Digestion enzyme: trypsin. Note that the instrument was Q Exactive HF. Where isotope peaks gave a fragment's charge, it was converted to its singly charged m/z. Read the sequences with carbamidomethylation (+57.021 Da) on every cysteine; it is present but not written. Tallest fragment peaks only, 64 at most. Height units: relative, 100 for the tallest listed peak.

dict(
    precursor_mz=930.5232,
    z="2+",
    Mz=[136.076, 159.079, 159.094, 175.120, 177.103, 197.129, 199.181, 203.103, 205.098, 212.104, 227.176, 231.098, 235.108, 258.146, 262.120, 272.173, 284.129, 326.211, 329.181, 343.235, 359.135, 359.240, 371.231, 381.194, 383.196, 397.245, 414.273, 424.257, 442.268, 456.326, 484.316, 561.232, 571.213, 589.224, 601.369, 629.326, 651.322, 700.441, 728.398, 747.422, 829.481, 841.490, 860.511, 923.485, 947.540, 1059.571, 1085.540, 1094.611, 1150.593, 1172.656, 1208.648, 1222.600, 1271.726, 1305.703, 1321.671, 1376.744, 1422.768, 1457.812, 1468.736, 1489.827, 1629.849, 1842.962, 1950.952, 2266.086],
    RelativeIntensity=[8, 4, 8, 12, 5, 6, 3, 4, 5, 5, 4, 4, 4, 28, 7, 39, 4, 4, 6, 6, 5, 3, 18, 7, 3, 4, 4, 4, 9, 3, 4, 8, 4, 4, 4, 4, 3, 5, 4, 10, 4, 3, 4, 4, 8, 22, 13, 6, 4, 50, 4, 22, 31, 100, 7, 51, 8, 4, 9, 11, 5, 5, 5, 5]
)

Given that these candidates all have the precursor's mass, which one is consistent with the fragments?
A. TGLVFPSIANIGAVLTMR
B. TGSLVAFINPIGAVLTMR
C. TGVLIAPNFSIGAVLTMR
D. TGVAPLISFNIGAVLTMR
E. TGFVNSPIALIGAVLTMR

It's C: TGVLIAPNFSIGAVLTMR. Matched b and y ions by option: 6 for A, 4 for B, 13 for C, 7 for D and 4 for E.

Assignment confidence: firm, 99%
What each peak is: 159.079 -> b2, 175.120 -> y1, 258.146 -> b3, 329.181 -> int SIGA, 343.235 -> a4, 371.231 -> b4, 484.316 -> b5, 747.422 -> y7, 860.511 -> y8, 947.540 -> y9, 1094.611 -> y10, 1208.648 -> y11, 1305.703 -> y12, 1376.744 -> y13, 1489.827 -> y14